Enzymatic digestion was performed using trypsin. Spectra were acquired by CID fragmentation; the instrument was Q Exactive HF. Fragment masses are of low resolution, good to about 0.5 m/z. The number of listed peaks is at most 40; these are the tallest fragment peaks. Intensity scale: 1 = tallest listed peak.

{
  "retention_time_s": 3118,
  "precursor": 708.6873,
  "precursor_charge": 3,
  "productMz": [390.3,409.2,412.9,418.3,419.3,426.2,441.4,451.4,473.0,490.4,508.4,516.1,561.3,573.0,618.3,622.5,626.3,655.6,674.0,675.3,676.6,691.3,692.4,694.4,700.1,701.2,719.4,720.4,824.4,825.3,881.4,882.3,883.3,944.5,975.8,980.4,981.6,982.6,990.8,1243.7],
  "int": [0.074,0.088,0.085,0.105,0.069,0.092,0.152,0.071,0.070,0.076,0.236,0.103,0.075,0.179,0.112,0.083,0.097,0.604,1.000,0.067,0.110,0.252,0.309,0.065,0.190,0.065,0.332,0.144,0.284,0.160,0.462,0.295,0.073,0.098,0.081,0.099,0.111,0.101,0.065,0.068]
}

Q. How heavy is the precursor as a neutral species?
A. Applying (m/z − 1.00728) × 3 yields 2123.040 Da.

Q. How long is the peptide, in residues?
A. Length: 17 residues.

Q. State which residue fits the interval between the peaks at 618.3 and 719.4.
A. They sit 101.1 apart, and that matches threonine (T) (residue mass 101.0).

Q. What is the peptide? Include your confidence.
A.
- (+304.21)-PSETPQAEVGPTGC(+57.02)PHR, probability 99%

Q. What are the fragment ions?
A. y3 at 409.2 | y7++ at 412.9 | y8++ at 441.4 | b7++ at 508.4 | b8++ at 573.0 | b3 at 618.3 | b9++ at 622.5 | y5 at 626.3 | y13-H2O++ at 694.4 | b4 at 719.4 | b4 13C at 720.4 | y7 at 824.4 | y7 13C at 825.3 | y8 at 881.4 | y8 13C at 882.3 | b6 at 944.5 | b16++ at 975.8 | y9 at 980.4 | b9 at 1243.7